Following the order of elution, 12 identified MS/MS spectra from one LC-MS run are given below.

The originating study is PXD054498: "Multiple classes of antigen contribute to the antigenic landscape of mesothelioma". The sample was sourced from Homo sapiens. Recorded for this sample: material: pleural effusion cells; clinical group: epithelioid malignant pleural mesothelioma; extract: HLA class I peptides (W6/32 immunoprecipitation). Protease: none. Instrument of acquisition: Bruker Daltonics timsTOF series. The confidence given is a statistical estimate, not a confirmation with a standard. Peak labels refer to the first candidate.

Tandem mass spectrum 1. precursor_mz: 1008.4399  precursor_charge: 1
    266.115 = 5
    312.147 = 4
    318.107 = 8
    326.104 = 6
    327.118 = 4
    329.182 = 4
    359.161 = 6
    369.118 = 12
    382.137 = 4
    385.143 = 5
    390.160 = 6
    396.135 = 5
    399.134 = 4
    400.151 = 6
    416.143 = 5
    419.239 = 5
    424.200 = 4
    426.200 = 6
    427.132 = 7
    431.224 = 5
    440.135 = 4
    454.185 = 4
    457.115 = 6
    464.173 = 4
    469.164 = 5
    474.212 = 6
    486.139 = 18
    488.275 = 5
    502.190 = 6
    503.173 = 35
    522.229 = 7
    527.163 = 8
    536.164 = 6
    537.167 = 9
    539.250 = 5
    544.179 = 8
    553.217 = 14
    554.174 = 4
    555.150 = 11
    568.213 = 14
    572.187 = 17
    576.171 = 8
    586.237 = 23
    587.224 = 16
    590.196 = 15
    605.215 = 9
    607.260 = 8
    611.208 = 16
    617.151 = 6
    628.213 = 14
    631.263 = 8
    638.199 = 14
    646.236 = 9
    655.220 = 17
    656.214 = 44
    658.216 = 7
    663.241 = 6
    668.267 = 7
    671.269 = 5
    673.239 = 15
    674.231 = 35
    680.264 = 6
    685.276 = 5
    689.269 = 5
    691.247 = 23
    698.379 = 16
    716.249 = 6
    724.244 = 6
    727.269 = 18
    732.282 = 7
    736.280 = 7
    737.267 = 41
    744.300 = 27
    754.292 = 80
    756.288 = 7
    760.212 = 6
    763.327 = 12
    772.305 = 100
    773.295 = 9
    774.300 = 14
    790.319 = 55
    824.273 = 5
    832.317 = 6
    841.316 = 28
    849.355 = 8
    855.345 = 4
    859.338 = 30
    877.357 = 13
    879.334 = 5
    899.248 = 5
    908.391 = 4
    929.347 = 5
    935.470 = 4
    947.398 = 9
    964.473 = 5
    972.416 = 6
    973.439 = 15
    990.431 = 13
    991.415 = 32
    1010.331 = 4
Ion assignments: 419.239 [y_4]; 416.143 [b_4]; 503.173 [b_5]; 590.196 [b_6]; 691.247 [b_7]; 790.319 [b_8]; 877.357 [b_9]; 488.275 [y_5-18]; 486.139 [b_5-17]; 572.187 [b_6-18]; 673.239 [b_7-18]; 674.231 [b_7-17]; 772.305 [b_8-18]; 773.295 [b_8-17]; 859.338 [b_9-18]; 849.355 [a_9]; 990.431 [p-18]; 991.415 [p-17]; 390.160 [int. NSST]
First choice: GEDNSSTVSI, 0.99
Backbone bonds with an ion: 6 of 9
Protein match: DmX-like protein 2 (DMXL2, Q8TDJ6)

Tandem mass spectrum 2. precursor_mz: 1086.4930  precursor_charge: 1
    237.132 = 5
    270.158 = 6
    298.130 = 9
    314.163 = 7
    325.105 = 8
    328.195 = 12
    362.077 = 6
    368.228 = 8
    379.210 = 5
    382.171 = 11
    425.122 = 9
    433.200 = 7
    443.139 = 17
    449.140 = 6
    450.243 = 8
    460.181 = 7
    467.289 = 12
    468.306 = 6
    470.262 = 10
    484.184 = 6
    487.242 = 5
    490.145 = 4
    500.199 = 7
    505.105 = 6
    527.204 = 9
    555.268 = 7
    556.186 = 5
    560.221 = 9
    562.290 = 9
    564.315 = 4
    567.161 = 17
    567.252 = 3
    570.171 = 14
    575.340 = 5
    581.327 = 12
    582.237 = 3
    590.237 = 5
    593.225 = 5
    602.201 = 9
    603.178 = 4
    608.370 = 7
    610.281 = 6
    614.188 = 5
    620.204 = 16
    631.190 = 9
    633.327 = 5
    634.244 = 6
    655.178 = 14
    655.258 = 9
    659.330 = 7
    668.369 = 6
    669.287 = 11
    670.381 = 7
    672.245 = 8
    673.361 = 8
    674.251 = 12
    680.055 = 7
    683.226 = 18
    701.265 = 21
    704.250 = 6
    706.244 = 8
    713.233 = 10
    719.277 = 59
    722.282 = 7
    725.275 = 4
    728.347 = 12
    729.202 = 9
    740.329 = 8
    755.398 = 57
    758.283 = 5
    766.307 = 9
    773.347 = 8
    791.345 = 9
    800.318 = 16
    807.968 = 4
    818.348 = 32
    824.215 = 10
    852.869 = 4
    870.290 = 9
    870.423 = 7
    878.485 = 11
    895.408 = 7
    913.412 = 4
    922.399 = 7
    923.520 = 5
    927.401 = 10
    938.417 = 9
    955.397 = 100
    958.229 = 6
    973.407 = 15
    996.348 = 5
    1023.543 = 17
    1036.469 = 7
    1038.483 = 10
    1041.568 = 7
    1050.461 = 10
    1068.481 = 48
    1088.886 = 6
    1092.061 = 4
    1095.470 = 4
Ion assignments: 368.228 [y_3]; 467.289 [y_4]; 581.327 [y_5]; 668.369 [y_6]; 755.398 [y_7]; 870.423 [y_8]; 620.204 [b_6]; 719.277 [b_7]; 818.348 [b_8]; 955.397 [b_9]; 564.315 [y_5-17]; 602.201 [b_6-18]; 603.178 [b_6-17]; 701.265 [b_7-18]; 800.318 [b_8-18]; 927.401 [a_9]; 1068.481 [p-18]; 450.243 [int. NVVH]
First choice: SEDSSNVVHL, 0.99
Backbone bonds with an ion: 8 of 9
Protein match: Integrin beta-2 (ITGB2, P05107)

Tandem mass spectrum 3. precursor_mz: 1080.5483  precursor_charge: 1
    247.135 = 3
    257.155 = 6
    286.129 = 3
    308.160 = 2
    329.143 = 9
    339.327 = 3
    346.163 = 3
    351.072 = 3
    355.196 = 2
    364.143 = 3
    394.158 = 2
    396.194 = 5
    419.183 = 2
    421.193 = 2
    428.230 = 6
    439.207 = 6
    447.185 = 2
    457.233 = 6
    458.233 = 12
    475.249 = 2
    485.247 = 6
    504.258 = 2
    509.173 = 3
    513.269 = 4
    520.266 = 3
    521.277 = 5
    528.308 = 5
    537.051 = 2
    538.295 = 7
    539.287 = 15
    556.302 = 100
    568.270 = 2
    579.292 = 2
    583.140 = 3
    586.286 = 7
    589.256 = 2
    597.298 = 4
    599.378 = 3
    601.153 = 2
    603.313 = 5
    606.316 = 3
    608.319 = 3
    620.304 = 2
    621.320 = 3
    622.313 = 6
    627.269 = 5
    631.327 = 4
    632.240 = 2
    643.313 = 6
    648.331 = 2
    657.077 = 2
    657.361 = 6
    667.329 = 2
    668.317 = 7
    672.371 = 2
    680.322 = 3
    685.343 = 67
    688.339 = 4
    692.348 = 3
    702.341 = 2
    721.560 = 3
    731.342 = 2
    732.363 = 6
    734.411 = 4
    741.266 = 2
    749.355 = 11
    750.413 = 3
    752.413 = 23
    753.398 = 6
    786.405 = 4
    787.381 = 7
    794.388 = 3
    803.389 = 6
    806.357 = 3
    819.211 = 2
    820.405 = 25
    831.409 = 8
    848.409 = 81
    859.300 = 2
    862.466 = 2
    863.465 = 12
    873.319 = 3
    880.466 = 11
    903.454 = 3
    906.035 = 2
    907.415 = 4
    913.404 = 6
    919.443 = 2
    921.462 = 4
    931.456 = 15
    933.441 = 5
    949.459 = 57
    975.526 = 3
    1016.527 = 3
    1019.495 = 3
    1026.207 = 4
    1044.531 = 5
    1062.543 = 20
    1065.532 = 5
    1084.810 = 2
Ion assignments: 752.413 [y_6]; 880.466 [y_7]; 329.143 [b_3]; 457.233 [b_4]; 556.302 [b_5]; 685.343 [b_6]; 848.409 [b_7]; 949.459 [b_8]; 606.316 [y_5-18]; 734.411 [y_6-18]; 862.466 [y_7-18]; 538.295 [b_5-18]; 667.329 [b_6-18]; 668.317 [b_6-17]; 931.456 [b_8-18]; 528.308 [a_5]; 820.405 [a_7]; 921.462 [a_8]; 1062.543 [p-18]; 257.155 [int. QK]; 394.158 [int. EYT]; 520.266 [int. KVEY]
First choice: AEQKVEYTL, 0.99
Backbone bonds with an ion: 7 of 8
Protein match: Eukaryotic translation initiation factor 4 gamma 1 (EIF4G1, Q04637)

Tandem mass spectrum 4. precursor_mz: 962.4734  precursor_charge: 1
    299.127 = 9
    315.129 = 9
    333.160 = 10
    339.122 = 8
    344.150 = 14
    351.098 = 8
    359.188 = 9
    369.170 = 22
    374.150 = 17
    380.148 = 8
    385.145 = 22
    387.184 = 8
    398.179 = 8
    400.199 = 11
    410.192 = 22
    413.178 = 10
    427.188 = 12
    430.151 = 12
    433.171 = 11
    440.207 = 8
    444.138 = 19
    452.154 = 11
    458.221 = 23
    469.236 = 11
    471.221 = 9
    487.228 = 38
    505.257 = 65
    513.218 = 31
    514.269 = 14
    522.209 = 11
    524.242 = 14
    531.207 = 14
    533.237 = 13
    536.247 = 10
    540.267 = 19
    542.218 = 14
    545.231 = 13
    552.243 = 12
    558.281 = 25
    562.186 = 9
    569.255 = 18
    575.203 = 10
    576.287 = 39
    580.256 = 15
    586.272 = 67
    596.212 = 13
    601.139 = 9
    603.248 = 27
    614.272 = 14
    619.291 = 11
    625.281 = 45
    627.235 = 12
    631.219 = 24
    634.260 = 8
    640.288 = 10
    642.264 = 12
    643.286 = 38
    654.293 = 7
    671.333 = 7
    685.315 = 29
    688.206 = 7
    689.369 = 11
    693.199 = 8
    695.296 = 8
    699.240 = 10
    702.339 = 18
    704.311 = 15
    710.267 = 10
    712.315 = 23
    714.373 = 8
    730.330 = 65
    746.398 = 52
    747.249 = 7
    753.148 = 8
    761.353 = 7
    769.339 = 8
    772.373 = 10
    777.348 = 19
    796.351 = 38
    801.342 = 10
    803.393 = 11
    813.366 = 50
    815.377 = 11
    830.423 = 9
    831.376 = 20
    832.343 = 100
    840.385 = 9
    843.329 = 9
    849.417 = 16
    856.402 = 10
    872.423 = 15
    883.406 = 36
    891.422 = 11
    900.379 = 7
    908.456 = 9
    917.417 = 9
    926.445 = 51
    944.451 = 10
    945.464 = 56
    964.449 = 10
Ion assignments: 505.257 [y_5]; 576.287 [y_6]; 689.369 [y_7]; 746.398 [y_8]; 387.184 [b_4]; 458.221 [b_5]; 586.272 [b_6]; 730.330 [b_8]; 831.376 [b_9]; 359.188 [y_4-18]; 558.281 [y_6-18]; 440.207 [b_5-18]; 569.255 [b_6-17]; 625.281 [b_7-18]; 712.315 [b_8-18]; 813.366 [b_9-18]; 702.339 [a_8]; 803.393 [a_9]; 944.451 [p-18]; 344.150 [int. AQGS]
First choice: SEGLAQGSTL, 0.99
Backbone bonds with an ion: 7 of 9
Protein match: Tyrosine-protein kinase Mer (MERTK, Q12866)

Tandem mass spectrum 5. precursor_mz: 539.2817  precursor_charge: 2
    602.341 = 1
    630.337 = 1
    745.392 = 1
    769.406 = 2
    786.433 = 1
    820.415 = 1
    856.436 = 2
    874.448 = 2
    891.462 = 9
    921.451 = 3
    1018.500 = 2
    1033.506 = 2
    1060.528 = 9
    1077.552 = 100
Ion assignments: 820.415 [y_7]; 921.451 [y_8]; 630.337 [b_6]; 786.433 [b_7]; 769.406 [b_7-17]; 856.436 [b_8-17]; 602.341 [a_6]; 1077.552 [p]
First choice: RTAMGLRSW, 0.90
Backbone bonds with an ion: 4 of 8
Protein match: Semaphorin-4B (SEMA4B, Q9NPR2)

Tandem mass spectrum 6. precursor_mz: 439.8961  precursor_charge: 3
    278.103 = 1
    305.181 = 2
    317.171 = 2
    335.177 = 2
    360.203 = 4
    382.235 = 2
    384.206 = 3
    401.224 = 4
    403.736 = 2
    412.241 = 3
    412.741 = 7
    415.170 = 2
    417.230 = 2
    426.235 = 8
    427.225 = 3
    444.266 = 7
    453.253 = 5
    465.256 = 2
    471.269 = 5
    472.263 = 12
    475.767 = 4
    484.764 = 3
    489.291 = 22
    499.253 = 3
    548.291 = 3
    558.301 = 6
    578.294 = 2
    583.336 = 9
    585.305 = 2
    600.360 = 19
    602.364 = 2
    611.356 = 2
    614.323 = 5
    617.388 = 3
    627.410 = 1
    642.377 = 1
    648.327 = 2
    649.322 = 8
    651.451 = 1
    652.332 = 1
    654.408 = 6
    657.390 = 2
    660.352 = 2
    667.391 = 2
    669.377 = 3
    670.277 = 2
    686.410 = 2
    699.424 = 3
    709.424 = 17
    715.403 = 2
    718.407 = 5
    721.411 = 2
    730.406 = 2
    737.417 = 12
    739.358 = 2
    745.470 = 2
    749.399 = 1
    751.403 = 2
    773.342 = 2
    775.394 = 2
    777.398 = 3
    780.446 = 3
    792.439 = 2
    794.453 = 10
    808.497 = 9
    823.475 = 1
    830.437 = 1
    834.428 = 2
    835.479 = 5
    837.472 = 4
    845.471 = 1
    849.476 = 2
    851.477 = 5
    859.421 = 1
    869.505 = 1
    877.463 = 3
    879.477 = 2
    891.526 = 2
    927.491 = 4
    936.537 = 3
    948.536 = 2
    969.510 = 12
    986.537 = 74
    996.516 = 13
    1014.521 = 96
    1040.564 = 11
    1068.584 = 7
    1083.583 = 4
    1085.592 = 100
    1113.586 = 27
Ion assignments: 401.224 [b_3]; 472.263 [b_4]; 600.360 [b_5]; 737.417 [b_6]; 794.453 [b_7]; 851.477 [b_8]; 426.235 [b_8(2+)]; 1014.521 [b_9]; 1113.586 [b_10]; 384.206 [b_3-17]; 583.336 [b_5-17]; 360.203 [b_6-18(2+)]; 777.398 [b_7-17]; 834.428 [b_8-17]; 417.230 [b_8-18(2+)]; 996.516 [b_9-18]; 499.253 [b_9-17(2+)]; 548.291 [b_10-18(2+)]; 444.266 [a_4]; 709.424 [a_6]; 823.475 [a_8]; 986.537 [a_9]; 1085.592 [a_10]; 415.170 [int. HGGY]
First choice: RMLAKHGGYVW, 0.99
Backbone bonds with an ion: 8 of 10
Protein match: Endothelial PAS domain-containing protein 1 (EPAS1, Q99814)

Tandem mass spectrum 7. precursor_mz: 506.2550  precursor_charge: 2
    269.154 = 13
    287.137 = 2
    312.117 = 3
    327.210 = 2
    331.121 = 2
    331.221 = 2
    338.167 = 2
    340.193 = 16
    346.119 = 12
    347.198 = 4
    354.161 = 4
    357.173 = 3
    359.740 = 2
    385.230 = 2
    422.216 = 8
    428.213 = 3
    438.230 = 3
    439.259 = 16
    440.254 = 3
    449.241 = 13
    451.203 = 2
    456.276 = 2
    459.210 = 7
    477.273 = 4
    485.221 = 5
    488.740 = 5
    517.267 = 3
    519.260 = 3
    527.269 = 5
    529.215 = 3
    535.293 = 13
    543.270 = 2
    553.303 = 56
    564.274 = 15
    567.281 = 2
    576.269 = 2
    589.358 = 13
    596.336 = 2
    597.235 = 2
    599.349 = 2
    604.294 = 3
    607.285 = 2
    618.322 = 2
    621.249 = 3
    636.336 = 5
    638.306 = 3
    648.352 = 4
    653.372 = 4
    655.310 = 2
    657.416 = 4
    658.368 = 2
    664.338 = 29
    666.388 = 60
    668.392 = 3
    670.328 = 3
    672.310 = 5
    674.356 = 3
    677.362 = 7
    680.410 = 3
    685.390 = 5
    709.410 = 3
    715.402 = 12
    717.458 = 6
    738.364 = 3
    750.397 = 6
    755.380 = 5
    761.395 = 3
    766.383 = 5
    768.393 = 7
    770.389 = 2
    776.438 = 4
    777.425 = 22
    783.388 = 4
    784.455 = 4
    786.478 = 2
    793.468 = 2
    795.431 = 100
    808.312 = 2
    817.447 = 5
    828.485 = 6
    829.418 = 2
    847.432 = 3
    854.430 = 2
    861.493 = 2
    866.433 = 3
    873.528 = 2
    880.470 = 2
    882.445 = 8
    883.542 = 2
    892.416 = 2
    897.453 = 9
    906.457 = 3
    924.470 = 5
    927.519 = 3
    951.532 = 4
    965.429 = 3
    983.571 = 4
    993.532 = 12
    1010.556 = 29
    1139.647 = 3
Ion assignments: 269.154 [y_2]; 340.193 [y_3]; 439.259 [y_4]; 553.303 [y_5]; 666.388 [y_6]; 795.431 [y_7]; 924.470 [y_8]; 346.119 [b_3]; 459.210 [b_4]; 672.310 [b_6]; 777.425 [y_7-18]; 906.457 [y_8-18]; 357.173 [int. EIN]; 422.216 [int. NVAH]
First choice: SEEINVAHL, 0.99
Backbone bonds with an ion: 7 of 8
Protein match: MAX gene-associated protein (MGA, Q8IWI9)

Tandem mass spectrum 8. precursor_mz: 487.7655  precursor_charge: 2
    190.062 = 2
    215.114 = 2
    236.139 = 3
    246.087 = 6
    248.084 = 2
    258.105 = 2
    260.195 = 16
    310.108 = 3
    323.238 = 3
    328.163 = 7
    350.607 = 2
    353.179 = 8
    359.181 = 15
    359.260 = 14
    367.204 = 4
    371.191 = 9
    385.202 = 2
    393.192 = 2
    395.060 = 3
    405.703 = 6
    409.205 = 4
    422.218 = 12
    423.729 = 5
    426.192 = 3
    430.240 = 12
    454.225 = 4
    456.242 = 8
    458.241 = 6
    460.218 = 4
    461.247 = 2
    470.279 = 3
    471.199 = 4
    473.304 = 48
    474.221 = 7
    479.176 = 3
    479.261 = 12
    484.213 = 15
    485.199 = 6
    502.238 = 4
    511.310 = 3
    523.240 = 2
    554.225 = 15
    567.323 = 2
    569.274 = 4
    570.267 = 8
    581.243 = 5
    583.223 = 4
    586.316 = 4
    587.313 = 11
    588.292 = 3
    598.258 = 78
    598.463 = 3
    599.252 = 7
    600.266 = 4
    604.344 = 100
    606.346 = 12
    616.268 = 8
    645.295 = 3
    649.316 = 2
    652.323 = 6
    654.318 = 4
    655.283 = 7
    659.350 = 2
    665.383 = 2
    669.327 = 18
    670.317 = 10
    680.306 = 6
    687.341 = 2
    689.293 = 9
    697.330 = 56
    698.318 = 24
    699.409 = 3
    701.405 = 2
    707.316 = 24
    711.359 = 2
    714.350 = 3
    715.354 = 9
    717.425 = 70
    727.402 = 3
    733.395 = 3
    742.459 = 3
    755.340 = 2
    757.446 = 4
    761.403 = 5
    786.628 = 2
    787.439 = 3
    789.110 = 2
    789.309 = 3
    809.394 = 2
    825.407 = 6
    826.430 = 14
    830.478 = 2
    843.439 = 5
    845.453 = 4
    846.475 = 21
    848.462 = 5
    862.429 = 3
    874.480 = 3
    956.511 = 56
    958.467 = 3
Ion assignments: 260.195 [y_2]; 359.260 [y_3]; 473.304 [y_4]; 604.344 [y_5]; 717.425 [y_6]; 846.475 [y_7]; 423.729 [y_7(2+)]; 258.105 [b_2]; 371.191 [b_3]; 502.238 [b_4]; 616.268 [b_5]; 715.354 [b_6]; 843.439 [b_7]; 422.218 [b_7(2+)]; 587.313 [y_5-17]; 353.179 [b_3-18]; 484.213 [b_4-18]; 485.199 [b_4-17]; 598.258 [b_5-18]; 599.252 [b_5-17]; 697.330 [b_6-18]; 698.318 [b_6-17]; 825.407 [b_7-18]; 826.430 [b_7-17]; 687.341 [a_6]; 479.261 [p-17(2+)]; 246.087 [int. MN]; 458.241 [int. LMNV]
First choice: QELMNVKL, 0.99
Backbone bonds with an ion: 7 of 7

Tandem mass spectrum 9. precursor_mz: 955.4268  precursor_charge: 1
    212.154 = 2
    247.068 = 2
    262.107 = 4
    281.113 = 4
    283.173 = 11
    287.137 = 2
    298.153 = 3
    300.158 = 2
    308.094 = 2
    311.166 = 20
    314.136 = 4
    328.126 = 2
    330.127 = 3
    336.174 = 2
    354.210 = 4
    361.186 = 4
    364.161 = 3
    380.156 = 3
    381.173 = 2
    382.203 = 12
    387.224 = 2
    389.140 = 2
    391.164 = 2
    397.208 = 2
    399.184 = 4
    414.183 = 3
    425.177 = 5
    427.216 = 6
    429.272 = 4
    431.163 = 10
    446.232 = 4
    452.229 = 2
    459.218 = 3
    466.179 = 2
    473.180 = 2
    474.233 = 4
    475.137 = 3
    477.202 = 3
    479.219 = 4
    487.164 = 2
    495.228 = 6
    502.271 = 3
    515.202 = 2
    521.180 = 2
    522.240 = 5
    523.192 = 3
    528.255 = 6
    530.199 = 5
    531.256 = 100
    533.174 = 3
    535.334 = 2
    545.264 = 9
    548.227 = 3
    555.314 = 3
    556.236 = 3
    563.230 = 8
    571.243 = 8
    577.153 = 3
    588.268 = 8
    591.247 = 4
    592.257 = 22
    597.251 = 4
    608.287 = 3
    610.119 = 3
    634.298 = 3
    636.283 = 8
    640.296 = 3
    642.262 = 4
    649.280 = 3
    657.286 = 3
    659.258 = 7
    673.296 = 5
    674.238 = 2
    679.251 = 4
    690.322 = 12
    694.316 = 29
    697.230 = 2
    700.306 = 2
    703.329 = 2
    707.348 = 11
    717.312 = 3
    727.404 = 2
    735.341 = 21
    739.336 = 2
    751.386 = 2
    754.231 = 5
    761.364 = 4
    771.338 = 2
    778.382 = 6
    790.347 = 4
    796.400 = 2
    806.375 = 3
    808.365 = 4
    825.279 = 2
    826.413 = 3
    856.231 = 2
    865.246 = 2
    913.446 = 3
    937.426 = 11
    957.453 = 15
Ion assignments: 531.256 [y_6]; 694.316 [y_7]; 808.365 [y_8]; 425.177 [b_3]; 522.240 [b_4]; 636.283 [b_6]; 735.341 [b_7]; 806.375 [b_8]; 717.312 [b_7-18]; 608.287 [a_6]; 707.348 [a_7]; 778.382 [a_8]; 937.426 [p-18]; 311.166 [int. PGGV]; 382.203 [int. PGGVA]
First choice: FNYPGGVAM, 0.99
Backbone bonds with an ion: 7 of 8
Protein match: Dol-P-Man:Man(7)GlcNAc(2)-PP-Dol alpha-1,6-mannosyltransferase (ALG12, Q9BV10)

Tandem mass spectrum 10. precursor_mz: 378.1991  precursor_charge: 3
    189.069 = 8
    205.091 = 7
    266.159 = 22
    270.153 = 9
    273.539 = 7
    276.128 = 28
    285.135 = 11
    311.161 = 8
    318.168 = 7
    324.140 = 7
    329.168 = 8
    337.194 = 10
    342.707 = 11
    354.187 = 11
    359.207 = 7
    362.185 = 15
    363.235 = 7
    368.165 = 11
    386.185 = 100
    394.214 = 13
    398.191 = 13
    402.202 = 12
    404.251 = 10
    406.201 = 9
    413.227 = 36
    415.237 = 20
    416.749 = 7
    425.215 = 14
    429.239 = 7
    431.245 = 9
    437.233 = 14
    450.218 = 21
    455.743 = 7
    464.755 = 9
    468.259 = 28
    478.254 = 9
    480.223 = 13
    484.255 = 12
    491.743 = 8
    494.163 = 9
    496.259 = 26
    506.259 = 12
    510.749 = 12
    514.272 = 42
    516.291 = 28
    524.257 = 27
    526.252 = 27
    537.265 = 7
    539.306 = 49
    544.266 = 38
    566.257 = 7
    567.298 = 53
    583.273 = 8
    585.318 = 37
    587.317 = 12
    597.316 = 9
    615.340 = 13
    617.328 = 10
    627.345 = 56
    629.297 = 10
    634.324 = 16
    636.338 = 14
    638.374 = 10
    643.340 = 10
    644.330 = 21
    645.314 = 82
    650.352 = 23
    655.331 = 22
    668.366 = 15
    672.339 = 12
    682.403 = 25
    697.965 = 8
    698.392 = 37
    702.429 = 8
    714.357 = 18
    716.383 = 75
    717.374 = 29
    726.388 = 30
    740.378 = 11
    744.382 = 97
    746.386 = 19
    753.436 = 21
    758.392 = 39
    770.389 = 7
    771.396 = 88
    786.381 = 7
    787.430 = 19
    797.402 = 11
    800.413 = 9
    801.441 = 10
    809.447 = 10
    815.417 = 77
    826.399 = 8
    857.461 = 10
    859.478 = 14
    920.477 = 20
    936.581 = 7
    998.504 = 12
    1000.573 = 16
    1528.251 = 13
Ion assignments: 205.091 [y_1]; 276.128 [y_2]; 506.259 [y_4]; 634.324 [y_5]; 771.396 [y_6]; 386.185 [y_6(2+)]; 627.345 [b_5]; 758.392 [b_6]; 857.461 [b_7]; 429.239 [b_7(2+)]; 464.755 [b_8(2+)]; 617.328 [y_5-17]; 740.378 [b_6-18]; 455.743 [b_8-18(2+)]
First choice: LTFHKMVAW, 0.90
Backbone bonds with an ion: 6 of 8
Protein match: NADPH oxidase 2 (CYBB, P04839)

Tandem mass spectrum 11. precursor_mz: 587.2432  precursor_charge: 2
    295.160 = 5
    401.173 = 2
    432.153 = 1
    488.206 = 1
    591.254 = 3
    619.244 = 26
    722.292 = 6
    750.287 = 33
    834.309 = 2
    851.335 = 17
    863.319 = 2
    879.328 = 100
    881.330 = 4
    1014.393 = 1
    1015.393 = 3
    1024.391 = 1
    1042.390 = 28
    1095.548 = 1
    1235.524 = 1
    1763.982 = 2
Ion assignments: 295.160 [y_2]; 401.173 [b_3]; 488.206 [b_4]; 619.244 [b_5]; 750.287 [b_6]; 879.328 [b_7]; 1042.390 [b_8]; 1024.391 [b_8-18]; 591.254 [a_5]; 722.292 [a_6]; 851.335 [a_7]; 1014.393 [a_8]
First choice: REDSMMEYL, 0.99
Backbone bonds with an ion: 6 of 8
Protein match: Radixin (RDX, P35241)

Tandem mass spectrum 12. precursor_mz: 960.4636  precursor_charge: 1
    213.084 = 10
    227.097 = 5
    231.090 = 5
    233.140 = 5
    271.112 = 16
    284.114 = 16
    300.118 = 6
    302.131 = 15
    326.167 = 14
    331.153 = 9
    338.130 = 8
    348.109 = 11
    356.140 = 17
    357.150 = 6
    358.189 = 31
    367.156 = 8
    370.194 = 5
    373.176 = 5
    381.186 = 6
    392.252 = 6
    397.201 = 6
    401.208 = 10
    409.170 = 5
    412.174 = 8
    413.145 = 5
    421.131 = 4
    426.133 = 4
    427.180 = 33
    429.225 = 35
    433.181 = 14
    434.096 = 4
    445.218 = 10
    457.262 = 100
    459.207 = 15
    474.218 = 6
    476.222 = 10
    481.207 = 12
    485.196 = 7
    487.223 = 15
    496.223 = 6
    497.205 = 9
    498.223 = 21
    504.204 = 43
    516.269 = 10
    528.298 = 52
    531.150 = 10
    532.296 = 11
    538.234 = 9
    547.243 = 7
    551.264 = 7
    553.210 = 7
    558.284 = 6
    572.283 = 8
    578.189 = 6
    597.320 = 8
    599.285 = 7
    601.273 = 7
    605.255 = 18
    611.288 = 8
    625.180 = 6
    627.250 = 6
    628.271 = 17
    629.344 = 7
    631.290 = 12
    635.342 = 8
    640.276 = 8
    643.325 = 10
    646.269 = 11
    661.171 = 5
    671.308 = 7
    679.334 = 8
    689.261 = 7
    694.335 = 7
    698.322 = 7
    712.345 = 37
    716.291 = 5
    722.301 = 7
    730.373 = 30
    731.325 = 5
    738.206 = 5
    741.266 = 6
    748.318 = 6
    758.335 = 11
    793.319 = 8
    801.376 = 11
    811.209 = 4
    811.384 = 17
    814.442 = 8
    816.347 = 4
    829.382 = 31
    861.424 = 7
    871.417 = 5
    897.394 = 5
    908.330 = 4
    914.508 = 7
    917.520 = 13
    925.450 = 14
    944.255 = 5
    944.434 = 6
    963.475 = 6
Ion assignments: 457.262 [y_4]; 528.298 [y_5]; 730.373 [y_7]; 231.090 [b_2]; 302.131 [b_3]; 433.181 [b_4]; 504.204 [b_5]; 601.273 [b_6]; 716.291 [b_7]; 829.382 [b_8]; 712.345 [y_7-18]; 811.384 [b_8-18]; 801.376 [a_8]; 326.167 [int. PDI]; 397.201 [int. APDI]
First choice: TEAMAPDIL, 0.99
Backbone bonds with an ion: 7 of 8